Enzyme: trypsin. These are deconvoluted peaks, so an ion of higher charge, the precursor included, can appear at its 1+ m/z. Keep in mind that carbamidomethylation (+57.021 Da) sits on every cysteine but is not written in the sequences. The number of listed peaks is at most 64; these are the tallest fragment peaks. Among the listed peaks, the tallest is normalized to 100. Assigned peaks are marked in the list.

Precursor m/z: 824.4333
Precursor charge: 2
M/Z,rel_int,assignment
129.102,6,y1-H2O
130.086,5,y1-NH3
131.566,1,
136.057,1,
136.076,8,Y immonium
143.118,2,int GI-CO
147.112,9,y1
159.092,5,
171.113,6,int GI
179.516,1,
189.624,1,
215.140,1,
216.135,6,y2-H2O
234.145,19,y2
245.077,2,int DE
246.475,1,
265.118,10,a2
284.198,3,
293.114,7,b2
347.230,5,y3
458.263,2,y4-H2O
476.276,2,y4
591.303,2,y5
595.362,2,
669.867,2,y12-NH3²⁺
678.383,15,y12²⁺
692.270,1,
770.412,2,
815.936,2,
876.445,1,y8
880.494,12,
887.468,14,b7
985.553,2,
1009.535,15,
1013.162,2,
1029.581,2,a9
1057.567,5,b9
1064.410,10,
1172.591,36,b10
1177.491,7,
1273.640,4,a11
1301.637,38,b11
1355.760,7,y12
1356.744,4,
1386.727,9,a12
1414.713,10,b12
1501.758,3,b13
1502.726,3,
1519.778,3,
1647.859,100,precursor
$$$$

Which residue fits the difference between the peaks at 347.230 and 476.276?
It works out to 129.046, which fits glutamate (E) (residue mass 129.043).

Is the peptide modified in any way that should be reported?
No modifications to list.

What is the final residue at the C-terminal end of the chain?
Lysine, written K.

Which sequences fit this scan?
YEPIRLDGIDELSK (99%)

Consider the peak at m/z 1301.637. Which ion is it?
m/z 1301.637 is due to b11, that is, the first 11 residues (YEPIRLDGIDE), charge 1+.